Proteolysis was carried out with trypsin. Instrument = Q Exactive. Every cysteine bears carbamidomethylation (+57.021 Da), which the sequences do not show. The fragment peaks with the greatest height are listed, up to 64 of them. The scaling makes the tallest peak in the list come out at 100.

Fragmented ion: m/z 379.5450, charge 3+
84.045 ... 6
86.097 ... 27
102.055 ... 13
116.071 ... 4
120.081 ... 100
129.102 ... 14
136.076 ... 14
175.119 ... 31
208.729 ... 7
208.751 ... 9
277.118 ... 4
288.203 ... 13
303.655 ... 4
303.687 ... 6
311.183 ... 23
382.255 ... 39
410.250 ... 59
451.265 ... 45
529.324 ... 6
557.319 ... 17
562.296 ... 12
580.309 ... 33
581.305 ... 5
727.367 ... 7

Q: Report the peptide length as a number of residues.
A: The peptide is 9 residues long.

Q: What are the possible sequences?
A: RPGVFEYLR (0.99)

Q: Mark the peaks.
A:
| m/z | ion |
|---|---|
| 175.119 | y1 |
| 288.203 | y2 |
| 451.265 | y3 |
| 580.309 | y4 |
| 311.183 | b3 |
| 410.250 | b4 |
| 557.319 | b5 |
| 562.296 | y4-H2O |
| 382.255 | a4 |
| 529.324 | a5 |
| 277.118 | internal FE |
| 84.045 | imm. E-H2O |
| 86.097 | imm. L/I |
| 102.055 | imm. E |
| 120.081 | imm. F |
| 136.076 | imm. Y |

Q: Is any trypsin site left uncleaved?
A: Count: 0.

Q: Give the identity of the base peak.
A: It is imm. F at m/z 120.081: the immonium ion of phenylalanine.

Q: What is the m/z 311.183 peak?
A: The signal at m/z 311.183 corresponds to b3, namely the first 3 residues (RPG), charge 1+.